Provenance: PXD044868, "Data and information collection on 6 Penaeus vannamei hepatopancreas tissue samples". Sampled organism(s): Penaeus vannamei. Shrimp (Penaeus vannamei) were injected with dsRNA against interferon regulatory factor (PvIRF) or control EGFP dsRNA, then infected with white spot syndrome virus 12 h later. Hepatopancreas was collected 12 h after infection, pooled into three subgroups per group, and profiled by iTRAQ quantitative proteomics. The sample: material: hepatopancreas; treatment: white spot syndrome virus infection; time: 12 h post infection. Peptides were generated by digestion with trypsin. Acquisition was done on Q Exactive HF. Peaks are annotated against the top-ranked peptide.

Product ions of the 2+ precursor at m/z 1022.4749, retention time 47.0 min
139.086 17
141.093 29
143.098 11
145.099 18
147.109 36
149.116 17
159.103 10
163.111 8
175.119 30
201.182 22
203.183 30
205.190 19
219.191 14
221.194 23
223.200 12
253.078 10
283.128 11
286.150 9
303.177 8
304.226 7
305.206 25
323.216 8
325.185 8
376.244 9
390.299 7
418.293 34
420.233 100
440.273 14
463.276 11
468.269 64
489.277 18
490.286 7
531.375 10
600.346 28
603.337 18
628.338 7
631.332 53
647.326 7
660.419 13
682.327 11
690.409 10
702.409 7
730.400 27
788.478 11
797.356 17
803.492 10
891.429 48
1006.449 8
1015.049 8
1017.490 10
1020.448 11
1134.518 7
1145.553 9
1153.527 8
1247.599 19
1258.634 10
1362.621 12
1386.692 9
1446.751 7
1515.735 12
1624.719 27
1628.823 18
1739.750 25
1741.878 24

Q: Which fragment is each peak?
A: [(420.23, "b1"), (891.43, "y7"), (175.12, "y1"), (1624.72, "y13"), (1247.60, "y10"), (489.28, "y4"), (797.36, "b4"), (1362.62, "y11"), (682.33, "b3"), (286.15, "y2-NH3"), (1153.53, "b7"), (303.18, "y2"), (1006.45, "y8"), (1134.52, "y9")]

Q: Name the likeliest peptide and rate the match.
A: (itraq8)-N(deam)FDDIQDSWESVQR [almost certain]

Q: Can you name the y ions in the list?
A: y1, y2, y4, y7, y8, y9, y10, y11 and y13.

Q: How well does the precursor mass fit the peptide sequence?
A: Theory gives m/z 1022.4817; the error is then -6.6 ppm.